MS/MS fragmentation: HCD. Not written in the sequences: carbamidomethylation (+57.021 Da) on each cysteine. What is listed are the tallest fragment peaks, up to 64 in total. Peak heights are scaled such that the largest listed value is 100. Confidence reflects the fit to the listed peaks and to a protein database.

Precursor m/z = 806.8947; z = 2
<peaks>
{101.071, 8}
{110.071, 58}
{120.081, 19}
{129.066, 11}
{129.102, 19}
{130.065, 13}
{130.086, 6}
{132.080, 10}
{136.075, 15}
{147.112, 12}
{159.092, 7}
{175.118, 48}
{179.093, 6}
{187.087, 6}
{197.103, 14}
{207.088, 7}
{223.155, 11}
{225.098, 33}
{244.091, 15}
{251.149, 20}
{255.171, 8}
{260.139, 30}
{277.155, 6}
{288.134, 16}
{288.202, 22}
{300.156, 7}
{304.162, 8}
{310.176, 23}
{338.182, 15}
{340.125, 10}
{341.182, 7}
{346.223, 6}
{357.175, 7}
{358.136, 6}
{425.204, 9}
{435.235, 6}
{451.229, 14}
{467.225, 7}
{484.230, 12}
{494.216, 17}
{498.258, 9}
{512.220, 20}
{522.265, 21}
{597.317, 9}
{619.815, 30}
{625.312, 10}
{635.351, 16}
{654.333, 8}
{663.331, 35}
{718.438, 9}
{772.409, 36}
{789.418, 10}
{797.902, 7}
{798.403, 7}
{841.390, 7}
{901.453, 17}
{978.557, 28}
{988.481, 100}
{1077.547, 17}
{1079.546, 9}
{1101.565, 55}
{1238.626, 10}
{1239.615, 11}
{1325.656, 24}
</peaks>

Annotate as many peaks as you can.
imm(H) 110.071
imm(F) 120.081
imm(W) 159.092
y1 175.118
int(SH-CO) 197.103
int(SH-H2O) 207.088
int(HL-CO) 223.155
int(SH) 225.098
int(HL) 251.149
a2 260.139
b2 288.134
y2 304.162
int(SHL) 338.182
y3 451.229
int(HLSE) 467.225
a4 484.230
b4-H2O 494.216
b4 512.220
y4 522.265
a5 597.317
y10++ 619.815
b5 625.312
y5 635.351
y11-H2O++ 654.333
y11++ 663.331
y6 772.409
b7 841.390
y7 901.453
y8 988.481
y9 1101.565
y10 1238.626
y11 1325.656

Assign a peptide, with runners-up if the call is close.
TWSHLSEHLAFER
P(correct): 99%

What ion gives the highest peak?
The ion y8 accounts for m/z 988.481: the last 8 residues (SEHLAFER), charge 1+.

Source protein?
Activator of basal transcription 1 (ABT1, Q9ULW3), residues 152 to 164.

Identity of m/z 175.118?
m/z 175.118 corresponds to y1, i.e. the last residue (R), charge 1+.

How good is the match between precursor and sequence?
Calculated m/z 806.8970 implies an error of -2.8 ppm.